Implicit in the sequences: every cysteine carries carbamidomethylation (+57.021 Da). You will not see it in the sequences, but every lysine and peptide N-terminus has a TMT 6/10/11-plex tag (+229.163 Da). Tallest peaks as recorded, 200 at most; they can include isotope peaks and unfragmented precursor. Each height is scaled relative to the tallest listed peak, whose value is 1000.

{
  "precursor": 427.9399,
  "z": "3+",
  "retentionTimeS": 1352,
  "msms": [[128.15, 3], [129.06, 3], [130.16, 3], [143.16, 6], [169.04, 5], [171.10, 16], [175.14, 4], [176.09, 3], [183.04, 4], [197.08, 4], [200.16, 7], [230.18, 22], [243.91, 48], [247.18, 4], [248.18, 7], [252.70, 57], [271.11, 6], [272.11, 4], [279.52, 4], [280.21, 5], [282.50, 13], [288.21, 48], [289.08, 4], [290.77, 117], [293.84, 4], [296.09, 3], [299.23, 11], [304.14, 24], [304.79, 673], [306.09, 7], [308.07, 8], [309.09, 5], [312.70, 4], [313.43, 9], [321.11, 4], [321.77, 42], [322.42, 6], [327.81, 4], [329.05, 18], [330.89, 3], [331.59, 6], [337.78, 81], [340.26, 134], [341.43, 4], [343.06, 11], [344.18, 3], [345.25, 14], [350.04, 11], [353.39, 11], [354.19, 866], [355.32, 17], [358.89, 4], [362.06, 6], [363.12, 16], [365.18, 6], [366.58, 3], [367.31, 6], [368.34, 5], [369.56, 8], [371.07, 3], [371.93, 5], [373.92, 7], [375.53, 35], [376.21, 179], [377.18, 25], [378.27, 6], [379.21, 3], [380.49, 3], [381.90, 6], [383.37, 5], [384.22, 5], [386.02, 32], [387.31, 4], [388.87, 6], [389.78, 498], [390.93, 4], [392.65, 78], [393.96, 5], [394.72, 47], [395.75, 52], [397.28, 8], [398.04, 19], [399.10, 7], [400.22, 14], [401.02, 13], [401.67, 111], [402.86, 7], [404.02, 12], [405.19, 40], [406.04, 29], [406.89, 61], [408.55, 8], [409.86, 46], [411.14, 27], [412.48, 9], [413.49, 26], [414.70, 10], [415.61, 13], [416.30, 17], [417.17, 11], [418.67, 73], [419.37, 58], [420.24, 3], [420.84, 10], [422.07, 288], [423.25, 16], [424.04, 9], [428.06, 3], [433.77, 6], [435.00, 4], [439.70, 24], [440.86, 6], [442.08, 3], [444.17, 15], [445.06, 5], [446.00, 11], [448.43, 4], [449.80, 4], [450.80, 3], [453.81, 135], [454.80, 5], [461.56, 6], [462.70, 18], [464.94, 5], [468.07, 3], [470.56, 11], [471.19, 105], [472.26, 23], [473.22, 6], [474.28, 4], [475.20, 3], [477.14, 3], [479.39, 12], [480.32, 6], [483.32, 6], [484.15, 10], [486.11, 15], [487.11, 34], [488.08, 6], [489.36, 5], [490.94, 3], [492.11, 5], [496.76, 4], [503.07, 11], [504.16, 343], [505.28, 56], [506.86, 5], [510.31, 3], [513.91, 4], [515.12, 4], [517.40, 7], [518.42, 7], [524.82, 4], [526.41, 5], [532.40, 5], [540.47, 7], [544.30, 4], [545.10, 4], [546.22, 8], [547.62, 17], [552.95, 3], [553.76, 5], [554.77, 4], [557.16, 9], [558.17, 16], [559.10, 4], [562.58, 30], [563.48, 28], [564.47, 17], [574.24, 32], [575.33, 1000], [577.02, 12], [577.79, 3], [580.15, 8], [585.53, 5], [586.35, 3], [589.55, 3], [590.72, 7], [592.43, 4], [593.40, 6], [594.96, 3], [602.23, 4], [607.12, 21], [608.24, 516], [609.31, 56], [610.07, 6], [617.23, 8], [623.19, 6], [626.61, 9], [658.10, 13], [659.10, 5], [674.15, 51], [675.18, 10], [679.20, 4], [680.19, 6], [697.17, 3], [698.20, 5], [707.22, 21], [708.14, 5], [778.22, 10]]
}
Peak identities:
376.21 y1 +K
504.16 y2 +Q
575.33 y3 +A
337.78 y4(2+) +V
471.19 b2 +LQ
608.24 b3 +H
304.79 b3(2+)
707.22 b4 +V
354.19 b4(2+)
389.78 b5(2+) +A
453.81 b6(2+) +Q
422.07 parent-H2O(3+)
377.18 y1 isotope
472.26 b2 isotope
505.28 y2 isotope
609.31 b3 isotope
708.14 b4 isotope
Peptide call: LQHVAQK
Assignment confidence: confident
Mods: only the fixed ones
Formula: C52[13C]8H102N14[15N]2O14
Mass error: +0.6 ppm
Share of listed intensity explained: 66%
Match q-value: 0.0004
Order taken from the database: L1-Q2

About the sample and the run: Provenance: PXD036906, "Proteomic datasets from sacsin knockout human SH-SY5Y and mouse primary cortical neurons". Sample organism: Mus musculus. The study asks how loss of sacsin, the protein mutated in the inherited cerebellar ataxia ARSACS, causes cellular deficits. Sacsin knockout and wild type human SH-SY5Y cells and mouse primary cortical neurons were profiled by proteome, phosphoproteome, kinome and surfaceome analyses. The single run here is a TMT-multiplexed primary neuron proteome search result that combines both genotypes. Proteins were digested with trypsin. Method used for fragmentation: CID. Expect fragment mass errors of up to 0.5 m/z.